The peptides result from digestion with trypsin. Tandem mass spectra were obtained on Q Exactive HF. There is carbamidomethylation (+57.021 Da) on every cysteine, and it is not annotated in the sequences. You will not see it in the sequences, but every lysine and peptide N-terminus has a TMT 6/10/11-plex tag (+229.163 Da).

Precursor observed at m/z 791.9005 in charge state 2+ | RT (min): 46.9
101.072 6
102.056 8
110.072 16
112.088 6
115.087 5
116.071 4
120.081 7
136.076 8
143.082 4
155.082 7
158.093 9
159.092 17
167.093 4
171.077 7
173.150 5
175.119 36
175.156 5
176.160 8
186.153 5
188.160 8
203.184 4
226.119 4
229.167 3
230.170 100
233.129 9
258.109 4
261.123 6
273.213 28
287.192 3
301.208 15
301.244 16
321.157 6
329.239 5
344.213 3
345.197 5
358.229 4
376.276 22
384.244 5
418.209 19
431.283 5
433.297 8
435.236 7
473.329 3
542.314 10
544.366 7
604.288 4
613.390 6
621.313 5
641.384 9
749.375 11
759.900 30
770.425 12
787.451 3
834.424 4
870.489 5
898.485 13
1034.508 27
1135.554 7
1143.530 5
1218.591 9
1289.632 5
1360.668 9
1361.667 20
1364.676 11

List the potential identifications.
AM[+15.9949]TGVEQWPYR
ID confidence: 99%

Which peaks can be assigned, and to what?
230.170 is whole tag; 175.119 is y1; 759.900 is precursor-CH4SO(2+); 273.213 is a1; 1034.508 is y8; 418.209 is y3-NH3; 159.092 is immonium W; 301.208 is b1; 898.485 is b7-CH4SO; 770.425 is b6-CH4SO; 749.375 is y5; 542.314 is b4-CH4SO; 641.384 is b5-CH4SO; 158.093 is y1-NH3; 1218.591 is y10-CH4SO; 136.076 is immonium Y; 102.056 is immonium E; 1135.554 is y9; 435.236 is y3; 101.072 is immonium Q; 321.157 is y2-NH3; 112.088 is immonium R-NH3; 621.313 is y4; 384.244 is b2-CH4SO; 604.288 is y4-NH3; 834.424 is b6

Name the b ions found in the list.
b1 and b6.

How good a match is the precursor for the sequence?
Calculation gives m/z 791.8979, hence an error of +3.3 ppm.

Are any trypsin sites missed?
No.